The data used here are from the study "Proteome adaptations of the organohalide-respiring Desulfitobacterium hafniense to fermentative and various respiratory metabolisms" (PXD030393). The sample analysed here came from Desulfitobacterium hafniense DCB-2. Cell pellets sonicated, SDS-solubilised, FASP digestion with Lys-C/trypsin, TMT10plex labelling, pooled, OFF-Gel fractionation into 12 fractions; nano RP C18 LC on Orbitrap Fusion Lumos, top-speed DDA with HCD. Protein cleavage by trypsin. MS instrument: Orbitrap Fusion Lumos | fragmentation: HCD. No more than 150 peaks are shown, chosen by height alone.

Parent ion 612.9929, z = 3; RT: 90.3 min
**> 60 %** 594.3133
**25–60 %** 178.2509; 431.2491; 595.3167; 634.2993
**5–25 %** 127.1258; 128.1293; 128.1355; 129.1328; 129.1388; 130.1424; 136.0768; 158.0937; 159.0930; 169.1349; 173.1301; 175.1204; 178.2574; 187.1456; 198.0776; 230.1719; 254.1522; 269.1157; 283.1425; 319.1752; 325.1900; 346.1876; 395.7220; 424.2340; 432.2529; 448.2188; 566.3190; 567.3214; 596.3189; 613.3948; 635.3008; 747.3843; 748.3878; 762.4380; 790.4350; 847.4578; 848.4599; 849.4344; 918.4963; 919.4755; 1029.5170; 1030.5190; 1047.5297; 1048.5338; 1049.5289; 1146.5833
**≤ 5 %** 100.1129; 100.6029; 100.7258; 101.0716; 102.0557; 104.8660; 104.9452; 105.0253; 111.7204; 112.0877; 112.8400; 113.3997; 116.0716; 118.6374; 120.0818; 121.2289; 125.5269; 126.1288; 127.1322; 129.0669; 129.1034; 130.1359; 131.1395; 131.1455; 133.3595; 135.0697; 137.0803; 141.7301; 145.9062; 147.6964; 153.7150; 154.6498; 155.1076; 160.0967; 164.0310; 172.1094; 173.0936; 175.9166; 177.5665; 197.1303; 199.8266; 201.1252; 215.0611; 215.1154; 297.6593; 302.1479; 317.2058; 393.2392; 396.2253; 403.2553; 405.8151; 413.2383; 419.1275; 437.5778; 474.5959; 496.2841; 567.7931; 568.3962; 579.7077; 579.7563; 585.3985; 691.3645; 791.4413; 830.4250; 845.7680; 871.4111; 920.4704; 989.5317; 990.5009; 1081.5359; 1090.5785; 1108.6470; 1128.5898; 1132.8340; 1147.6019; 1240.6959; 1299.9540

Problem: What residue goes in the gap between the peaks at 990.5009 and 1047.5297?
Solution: Between the peaks lies a gap of 57.0288, matching glycine (G), for which the residue mass is 57.0215.

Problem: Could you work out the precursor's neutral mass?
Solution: Using (m/z − 1.00728) × 3, the mass is 1835.957 Da.

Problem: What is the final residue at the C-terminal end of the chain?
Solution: Arginine, i.e. R.

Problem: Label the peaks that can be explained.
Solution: {"594.3133": "b3", "431.2491": "b2", "634.2993": "y5", "595.3167": "b3 isotope", "136.0768": "imm. Y", "566.3190": "a3", "1047.5297": "y10", "128.1355": "tag reporter", "448.2188": "y4", "635.3008": "y5 isotope", "847.4578": "b6", "159.0930": "imm. W", "1048.5338": "y10 isotope", "129.1388": "tag reporter", "747.3843": "y6", "230.1719": "whole tag", "790.4350": "b5", "319.1752": "y3", "169.1349": "int. PV-CO", "848.4599": "b6 isotope", "748.3878": "y6 isotope", "175.1204": "y1", "567.3214": "a3 isotope", "158.0937": "y1-NH3", "1049.5289": "y10 2nd isotope", "432.2529": "b2 isotope", "254.1522": "int. PVG", "918.4963": "b7", "919.4755": "y8", "128.1293": "tag reporter", "130.1424": "tag reporter", "596.3189": "b3 2nd isotope", "1029.5170": "y10-H2O", "325.1900": "int. PVGA", "762.4380": "a5", "127.1258": "tag reporter", "129.1328": "tag reporter", "127.1322": "tag reporter", "131.1455": "tag reporter", "691.3645": "b4", "131.1395": "tag reporter", "129.0669": "int. GA", "791.4413": "b5 isotope", "1128.5898": "y11-H2O", "302.1479": "y3-NH3", "990.5009": "y9", "830.4250": "b6-NH3", "989.5317": "b8", "396.2253": "int. PVGAA", "403.2553": "a2", "130.1359": "tag reporter", "317.2058": "b1", "215.1154": "y2-NH3", "1090.5785": "b9", "413.2383": "b2-H2O", "101.0716": "int. GA-CO", "160.0967": "imm. W isotope", "173.0936": "int. AT", "137.0803": "imm. Y isotope", "197.1303": "int. PV", "126.1288": "tag reporter", "102.0557": "imm. E", "112.0877": "imm. R-NH3"}

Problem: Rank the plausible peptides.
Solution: (+229.16)-SNYPVGAATLWESGR
Posterior probability: 0.99
Runners-up: nothing close

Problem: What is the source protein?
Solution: Cytidine deaminase (Dhaf_4276, B8FUL1), residues 31 to 45.

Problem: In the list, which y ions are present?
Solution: y1, y3, y4, y5, y6, y8, y9 and y10.